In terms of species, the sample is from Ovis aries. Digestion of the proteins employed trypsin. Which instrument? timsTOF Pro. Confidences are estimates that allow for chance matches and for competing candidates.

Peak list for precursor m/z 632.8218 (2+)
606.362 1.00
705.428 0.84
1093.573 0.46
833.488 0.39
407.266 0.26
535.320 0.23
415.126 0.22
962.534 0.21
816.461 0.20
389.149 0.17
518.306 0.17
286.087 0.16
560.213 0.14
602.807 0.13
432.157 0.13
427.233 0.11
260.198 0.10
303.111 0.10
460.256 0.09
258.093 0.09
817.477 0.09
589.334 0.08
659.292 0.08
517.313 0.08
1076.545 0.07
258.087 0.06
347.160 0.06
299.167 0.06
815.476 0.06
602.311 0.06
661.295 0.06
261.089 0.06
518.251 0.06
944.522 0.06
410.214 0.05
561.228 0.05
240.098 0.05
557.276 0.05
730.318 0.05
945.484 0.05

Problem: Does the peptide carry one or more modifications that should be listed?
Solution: Yes. To report: carbamylation on the N-terminus.

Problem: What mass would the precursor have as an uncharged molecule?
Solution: 1263.629 Da [(m/z − 1.00728) × 2].

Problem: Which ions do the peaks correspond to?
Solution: 260.198 -> y2; 407.266 -> y3; 535.320 -> y4; 606.362 -> y5; 705.428 -> y6; 833.488 -> y7; 962.534 -> y8; 1093.573 -> y9; 303.111 -> b2; 432.157 -> b3; 560.213 -> b4; 659.292 -> b5; 730.318 -> b6; 517.313 -> y4-H2O; 518.306 -> y4-NH3; 589.334 -> y5-NH3; 816.461 -> y7-NH3; 944.522 -> y8-H2O; 1076.545 -> y9-NH3; 286.087 -> b2-NH3; 415.126 -> b3-NH3; 261.089 -> int(ME); 389.149 -> int(MEQ); 427.233 -> int(QVAQ); 460.256 -> int(AQFL)

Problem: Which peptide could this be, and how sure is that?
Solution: (+43.01)-QMEQVAQFLK
Est. probability: 90%
Close rivals: none close

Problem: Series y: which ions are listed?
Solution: y2, y3, y4, y5, y6, y7, y8 and y9.

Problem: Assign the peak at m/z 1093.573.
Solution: At m/z 1093.573: y9, corresponding to the last 9 residues (MEQVAQFLK), charge 1+.

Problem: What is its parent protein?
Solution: Transgelin (TAGLN, A0AC11AVZ6), residues 90 to 99 (other genes whose proteins hold it: 1).